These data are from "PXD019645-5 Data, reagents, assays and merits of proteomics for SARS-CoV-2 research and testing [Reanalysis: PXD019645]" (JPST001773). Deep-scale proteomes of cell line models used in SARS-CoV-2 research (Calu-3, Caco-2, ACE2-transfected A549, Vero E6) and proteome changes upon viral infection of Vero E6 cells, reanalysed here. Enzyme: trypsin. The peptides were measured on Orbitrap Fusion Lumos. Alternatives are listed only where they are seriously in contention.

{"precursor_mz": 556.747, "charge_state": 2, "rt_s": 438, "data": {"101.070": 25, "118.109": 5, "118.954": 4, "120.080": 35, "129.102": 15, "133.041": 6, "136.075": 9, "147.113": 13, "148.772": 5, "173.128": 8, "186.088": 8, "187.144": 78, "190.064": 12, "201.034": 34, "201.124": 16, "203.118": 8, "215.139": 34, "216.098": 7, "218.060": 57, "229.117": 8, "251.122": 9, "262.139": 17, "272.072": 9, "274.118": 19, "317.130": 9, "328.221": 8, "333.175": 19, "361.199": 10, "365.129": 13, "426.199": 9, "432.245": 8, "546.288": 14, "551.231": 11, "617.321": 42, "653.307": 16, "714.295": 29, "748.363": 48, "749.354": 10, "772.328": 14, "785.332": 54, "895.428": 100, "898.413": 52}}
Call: GC(cam)FMANVADK (very high, 99%)
Mods: carbamidomethylation on C2 | Formula: C46H73N13O15S2 | Calculated monoisotopic mass: 1111.4791 Da | Intensity explained: 46% | Bonds covered: 8 of 9 | Precursor neutral mass: 1111.479 Da | Stretches of unproven order: G1-C2
Marked peaks:
- 147.113: y1
- 262.139: y2
- 333.175: y3
- 432.245: y4
- 546.288: y5
- 617.321: y6
- 748.363: y7
- 895.428: y8
- 218.060: b2
- 365.129: b3
- 129.102: y1-H2O
- 190.064: a2
- 186.088: int. AN
- 317.130: int. MAN
- 120.080: imm(F)
- 133.041: imm(C(cam))